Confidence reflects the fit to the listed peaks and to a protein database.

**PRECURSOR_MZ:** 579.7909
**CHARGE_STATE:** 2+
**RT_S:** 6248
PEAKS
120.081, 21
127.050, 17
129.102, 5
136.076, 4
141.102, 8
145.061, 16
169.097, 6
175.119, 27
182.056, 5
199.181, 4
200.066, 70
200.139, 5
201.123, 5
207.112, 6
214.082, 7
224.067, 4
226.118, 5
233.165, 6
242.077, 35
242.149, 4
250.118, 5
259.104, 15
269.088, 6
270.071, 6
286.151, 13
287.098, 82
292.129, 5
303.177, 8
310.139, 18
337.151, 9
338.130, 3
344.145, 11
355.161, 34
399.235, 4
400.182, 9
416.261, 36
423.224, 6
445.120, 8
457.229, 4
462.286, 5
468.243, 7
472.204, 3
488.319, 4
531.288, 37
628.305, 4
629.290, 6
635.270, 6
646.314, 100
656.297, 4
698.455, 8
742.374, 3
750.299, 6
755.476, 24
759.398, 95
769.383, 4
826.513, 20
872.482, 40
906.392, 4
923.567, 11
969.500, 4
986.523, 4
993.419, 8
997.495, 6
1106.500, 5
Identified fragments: 175.119 y1+ | 303.177 y2+ | 416.261 y3+ | 531.288 y4+ | 646.314 y5+ | 759.398 y6+ | 872.482 y7+ | 986.523 y8+ | 287.098 b2+ | 400.182 b3+ | 286.151 y2-NH3+ | 399.235 y3-NH3+ | 629.290 y5-NH3+ | 742.374 y6-NH3+ | 969.500 y8-NH3+ | 269.088 b2-H2O+ | 270.071 b2-NH3+ | 145.061 a1+ | 259.104 a2+ | 242.149 internal LQ | 344.145 internal LDD | 457.229 internal LLDD | 472.204 internal DDLQ
ID: (+57.02)-DNLLDDLQR - very likely, 85%
Formula: C47H79N15O19
Theoretical neutral mass: 1157.5677 Da
Bonds covered: 8 of 8
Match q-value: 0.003
Source protein: Desmin (DES, P17661)
Neutral mass: 1157.567 Da
Order taken from the database: none

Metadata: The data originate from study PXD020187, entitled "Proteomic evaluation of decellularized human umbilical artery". The biological material was derived from Homo sapiens. Recorded for this sample: material: umbilical artery; treatment: native (not decellularized). enzyme=trypsin. Precursors were fragmented using HCD; instrument: LTQ.